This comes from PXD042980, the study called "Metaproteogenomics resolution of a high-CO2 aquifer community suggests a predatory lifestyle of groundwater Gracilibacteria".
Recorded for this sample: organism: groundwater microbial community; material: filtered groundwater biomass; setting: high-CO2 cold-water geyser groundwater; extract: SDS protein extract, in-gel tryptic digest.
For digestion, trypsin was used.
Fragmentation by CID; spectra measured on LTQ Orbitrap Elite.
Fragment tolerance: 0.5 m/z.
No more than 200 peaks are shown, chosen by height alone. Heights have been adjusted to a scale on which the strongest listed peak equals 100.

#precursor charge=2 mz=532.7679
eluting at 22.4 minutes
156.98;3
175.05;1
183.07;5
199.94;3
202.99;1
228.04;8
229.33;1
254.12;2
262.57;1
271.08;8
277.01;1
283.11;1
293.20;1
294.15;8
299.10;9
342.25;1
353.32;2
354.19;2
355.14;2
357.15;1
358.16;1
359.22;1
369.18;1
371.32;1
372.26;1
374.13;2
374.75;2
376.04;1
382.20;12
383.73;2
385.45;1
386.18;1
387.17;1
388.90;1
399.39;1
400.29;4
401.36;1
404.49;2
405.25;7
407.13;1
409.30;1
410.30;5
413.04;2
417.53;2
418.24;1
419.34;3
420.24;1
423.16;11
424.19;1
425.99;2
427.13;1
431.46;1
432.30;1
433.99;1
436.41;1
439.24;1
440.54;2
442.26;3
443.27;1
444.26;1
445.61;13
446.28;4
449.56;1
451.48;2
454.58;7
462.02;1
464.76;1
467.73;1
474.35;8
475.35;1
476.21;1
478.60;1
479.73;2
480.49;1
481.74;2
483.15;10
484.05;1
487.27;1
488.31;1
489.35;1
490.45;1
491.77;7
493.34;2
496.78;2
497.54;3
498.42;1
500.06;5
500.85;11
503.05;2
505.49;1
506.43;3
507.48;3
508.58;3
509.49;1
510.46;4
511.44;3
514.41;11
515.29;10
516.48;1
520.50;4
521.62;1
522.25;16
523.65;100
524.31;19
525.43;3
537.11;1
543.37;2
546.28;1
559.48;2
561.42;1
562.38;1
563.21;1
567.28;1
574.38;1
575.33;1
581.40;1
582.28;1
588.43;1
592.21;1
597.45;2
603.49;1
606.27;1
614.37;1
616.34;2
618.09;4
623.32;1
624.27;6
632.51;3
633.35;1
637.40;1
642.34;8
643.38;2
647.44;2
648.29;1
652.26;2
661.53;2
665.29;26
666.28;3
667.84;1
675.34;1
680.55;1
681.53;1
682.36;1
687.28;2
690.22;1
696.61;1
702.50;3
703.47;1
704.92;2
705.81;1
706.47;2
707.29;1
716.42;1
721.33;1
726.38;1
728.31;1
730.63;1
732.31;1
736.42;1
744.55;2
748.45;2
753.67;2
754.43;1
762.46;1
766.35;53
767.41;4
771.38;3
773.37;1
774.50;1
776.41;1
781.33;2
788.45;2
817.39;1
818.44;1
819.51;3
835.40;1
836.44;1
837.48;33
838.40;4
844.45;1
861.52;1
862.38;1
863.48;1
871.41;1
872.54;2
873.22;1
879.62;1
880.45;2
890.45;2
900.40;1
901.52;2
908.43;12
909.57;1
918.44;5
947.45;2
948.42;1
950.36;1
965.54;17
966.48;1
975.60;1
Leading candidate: VGAATEIEM(ox)K (0.99)
PTMs: oxidation on M9
Explained intensity: 52%
Backbone bonds with an ion: 8 of 9
Measured neutral mass: 1063.521 Da
Stretches of unproven order: E6-I7
Annotation: b3 (228.04); a4 (271.08); y2 (294.15); b4 (299.10); b5-18 (382.20); b5 (400.29); b5 13C (401.36); y3-18 (405.25); y3 (423.16); y3 13C (424.19); y9-18^2 (474.35); y9^2 (483.15); precursor-18^2 (523.65); b7-18 (624.27); b7 (642.34); b7 13C (643.38); y5 (665.29); y5 13C (666.28); y6 (766.35); y6 13C (767.41); b8 (771.38); y7 (837.48); y7 13C (838.40); y8 (908.43); y8 13C (909.57); b9 (918.44); y9-18 (947.45); y9-18 13C (948.42); y9 (965.54); y9 13C (966.48)